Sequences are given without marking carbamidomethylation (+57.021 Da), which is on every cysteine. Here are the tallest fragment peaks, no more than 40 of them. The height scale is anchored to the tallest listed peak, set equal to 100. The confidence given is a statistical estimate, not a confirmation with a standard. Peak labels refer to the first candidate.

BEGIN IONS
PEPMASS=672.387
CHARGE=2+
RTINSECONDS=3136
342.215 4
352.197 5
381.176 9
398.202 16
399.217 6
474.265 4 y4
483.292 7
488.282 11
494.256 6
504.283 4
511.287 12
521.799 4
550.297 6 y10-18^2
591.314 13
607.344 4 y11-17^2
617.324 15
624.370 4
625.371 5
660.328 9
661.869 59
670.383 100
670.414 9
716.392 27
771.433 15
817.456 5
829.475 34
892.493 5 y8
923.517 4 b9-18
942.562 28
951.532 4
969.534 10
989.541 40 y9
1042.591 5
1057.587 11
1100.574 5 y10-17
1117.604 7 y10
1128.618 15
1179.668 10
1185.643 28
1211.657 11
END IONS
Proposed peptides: {"IIQPSFLAAVER": 0.90}
Mods: none
Elemental formula: C62H102N16O17
Monoisotopic mass: 1342.7609 Da
Bond coverage: 4 of 11
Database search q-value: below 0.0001
Neutral mass: 1342.759 Da

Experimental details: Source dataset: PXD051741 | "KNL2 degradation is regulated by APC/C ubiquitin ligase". The sample was taken from Arabidopsis thaliana. The sample: extract: IgG bead affinity purification, in-gel tryptic digest. Proteolytic enzyme: trypsin. Note that the instrument was maXis.